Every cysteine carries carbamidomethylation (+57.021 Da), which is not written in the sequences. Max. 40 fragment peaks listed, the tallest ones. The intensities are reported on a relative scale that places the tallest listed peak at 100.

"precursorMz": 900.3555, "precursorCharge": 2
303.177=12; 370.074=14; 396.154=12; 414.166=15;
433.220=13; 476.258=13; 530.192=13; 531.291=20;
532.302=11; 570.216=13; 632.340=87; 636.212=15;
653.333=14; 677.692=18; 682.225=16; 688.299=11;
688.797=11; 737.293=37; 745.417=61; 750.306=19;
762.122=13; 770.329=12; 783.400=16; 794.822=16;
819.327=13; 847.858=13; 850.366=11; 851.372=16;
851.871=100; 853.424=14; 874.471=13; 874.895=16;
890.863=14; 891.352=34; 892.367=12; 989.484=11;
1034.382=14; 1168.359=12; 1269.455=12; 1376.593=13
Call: YYSDS(+79.97)DDELTVEQR - strong, 85%; alternatively YYS(+79.97)DSDDELTVEQR - very weak, 15%
Modified residues: phosphorylation on S5
Theoretical neutral mass: 1798.6935 Da
Share of listed intensity explained: 44%
Bond coverage: 8 of 13
Taxon: Homo sapiens
Residues the ladder does not order: D4-D6, V11-E12, Q13-R14
Fragment ions (first sequence): 303.177 = y2, 396.154 = b3-H2O, 414.166 = b3, 531.291 = y4, 632.340 = y5, 688.299 = y12-H3PO4^2, 688.797 = y12-H3PO4^2 isotope, 737.293 = y12^2, 745.417 = y6, 851.372 = p-H3PO4^2, 874.471 = y7, 891.352 = p-H2O^2, 989.484 = y8, 1168.359 = b9

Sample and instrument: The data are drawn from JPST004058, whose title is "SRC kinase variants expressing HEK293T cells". The sample analysed here came from Homo sapiens. Recorded for this sample: strain: HEK293T; material: cell lysate; extract: TiO2 phosphopeptide enrichment. Peptides were produced with trypsin as the protease.